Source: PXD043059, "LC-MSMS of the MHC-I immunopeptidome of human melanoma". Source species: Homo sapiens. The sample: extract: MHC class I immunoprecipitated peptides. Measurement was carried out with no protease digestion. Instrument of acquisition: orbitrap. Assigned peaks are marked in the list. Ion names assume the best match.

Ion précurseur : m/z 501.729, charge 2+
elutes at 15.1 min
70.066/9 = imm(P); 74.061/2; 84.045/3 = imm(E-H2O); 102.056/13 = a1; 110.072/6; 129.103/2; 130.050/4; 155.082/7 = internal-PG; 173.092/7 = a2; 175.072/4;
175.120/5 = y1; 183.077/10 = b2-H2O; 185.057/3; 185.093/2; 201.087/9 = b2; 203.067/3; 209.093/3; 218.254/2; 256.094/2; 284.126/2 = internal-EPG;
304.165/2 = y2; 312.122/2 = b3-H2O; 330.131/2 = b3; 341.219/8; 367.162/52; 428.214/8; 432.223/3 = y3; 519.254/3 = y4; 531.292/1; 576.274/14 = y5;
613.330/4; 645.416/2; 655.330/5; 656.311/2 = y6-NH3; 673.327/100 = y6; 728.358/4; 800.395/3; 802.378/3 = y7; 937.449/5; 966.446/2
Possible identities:
- EAEPGSQER 99%
Modifications: none
Formula: C39H63N13O18
Calculated mass: 1001.4414 Da
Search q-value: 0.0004
Protein match: Kinesin light chain 2 (KLC2, Q9H0B6)
Species: Homo sapiens